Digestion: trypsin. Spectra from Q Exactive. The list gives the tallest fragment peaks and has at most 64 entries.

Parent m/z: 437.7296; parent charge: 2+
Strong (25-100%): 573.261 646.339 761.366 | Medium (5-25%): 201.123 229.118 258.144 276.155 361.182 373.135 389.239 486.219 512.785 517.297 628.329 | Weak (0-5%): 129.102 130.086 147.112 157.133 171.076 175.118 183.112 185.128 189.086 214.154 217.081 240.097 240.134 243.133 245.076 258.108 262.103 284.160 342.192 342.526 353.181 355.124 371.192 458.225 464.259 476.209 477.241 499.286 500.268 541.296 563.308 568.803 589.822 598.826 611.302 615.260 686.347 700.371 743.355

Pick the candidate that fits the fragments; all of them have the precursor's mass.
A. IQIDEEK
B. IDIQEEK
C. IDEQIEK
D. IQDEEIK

IDEQIEK, labeled C. Counting the matched b and y ions gives 3 for A, 5 for B, 8 for C and 5 for D.

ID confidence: 0.99
Peaks accounted for: 129.102 is y1-18, 130.086 is y1-17, 147.112 is y1, 201.123 is a2, 217.081 is internal DE-28, 229.118 is b2, 240.097 is internal EQ-18, 243.133 is internal IE, 245.076 is internal DE, 258.108 is internal EQ, 258.144 is y2-18, 276.155 is y2, 353.181 is internal EQI-18, 355.124 is internal DEQ-18, 371.192 is internal EQI, 373.135 is internal DEQ, 389.239 is y3, 458.225 is a4, 486.219 is b4, 499.286 is y4-18, 500.268 is y4-17, 517.297 is y4, 628.329 is y5-18, 646.339 is y5, 743.355 is y6-18, 761.366 is y6